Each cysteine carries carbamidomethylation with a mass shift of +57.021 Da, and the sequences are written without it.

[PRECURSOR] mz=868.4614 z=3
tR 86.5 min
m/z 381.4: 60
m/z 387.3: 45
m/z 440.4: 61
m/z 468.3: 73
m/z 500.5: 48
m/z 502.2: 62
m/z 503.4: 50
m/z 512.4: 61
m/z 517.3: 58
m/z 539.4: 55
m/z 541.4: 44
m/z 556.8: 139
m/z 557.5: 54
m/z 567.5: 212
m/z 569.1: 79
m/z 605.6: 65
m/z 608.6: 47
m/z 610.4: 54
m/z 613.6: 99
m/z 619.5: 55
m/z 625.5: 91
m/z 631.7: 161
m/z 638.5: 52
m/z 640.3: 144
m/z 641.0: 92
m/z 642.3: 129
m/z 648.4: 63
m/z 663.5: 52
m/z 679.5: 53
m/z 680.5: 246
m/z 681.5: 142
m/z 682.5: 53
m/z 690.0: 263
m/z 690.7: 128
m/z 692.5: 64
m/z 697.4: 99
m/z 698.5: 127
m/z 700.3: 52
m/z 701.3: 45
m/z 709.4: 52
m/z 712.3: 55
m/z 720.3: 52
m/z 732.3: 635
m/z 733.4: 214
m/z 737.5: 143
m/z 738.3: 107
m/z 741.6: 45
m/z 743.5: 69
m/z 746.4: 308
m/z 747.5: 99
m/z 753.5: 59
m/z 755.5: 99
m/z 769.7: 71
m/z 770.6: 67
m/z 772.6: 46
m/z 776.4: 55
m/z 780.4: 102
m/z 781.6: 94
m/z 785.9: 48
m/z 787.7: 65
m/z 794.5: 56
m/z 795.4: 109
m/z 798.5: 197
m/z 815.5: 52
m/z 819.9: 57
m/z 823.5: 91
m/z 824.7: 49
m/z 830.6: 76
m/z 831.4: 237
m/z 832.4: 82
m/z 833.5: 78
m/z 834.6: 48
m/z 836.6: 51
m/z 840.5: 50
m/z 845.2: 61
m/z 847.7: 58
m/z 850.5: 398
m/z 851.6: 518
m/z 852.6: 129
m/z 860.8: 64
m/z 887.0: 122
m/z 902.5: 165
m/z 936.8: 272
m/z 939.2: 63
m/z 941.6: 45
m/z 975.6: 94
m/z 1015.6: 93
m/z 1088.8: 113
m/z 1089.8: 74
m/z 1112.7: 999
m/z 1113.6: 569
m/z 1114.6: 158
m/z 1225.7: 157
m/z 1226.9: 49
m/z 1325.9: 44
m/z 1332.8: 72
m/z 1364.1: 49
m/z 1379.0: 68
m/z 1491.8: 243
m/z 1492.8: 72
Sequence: ALAHTGQPFQEVVIPLAVPDTEDR [highly likely]
Modified residues: none; Theoretical neutral mass: 2602.3391 Da; Precursor mass error: +8.9 ppm; Backbone bonds with an ion: 9 of 23; Organism: Myxococcus xanthus; Measured neutral mass: 2602.362 Da; Peptide ends: one end was not made by the enzyme; Residues the ladder does not order: A1-Q7, F9-V12, P19-R24
Identified fragments: 556.8 y10^2+, 613.6 y11^2+, 640.3 b12^2+, 679.5 b7, 690.0 b13^2+, 732.3 y6, 733.4 y6 isotope, 737.5 b14-H2O^2+, 746.4 b14^2+, 776.4 b8, 831.4 y7, 832.4 y7 isotope, 851.6 b16^2+, 887.0 b17^2+, 902.5 y8, 936.8 b18^2+, 1015.6 y9, 1112.7 y10, 1113.6 y10 isotope, 1225.7 y11, 1226.9 y11 isotope, 1491.8 b14, 1492.8 b14 isotope

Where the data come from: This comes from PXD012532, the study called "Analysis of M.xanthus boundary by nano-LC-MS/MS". Organism: Myxococcus xanthus DK 1622. Sample details: strain: DK1622; material: colony cells from interaction zone; medium: CTT agar (1.5%); pairing: wild type with wild type (non-boundary); genotype: wild type. For digestion, trypsin was used. Spectra were recorded on LTQ Orbitrap Velos using CID fragmentation. Fragments were measured at unit resolution, so match them within 0.5 m/z.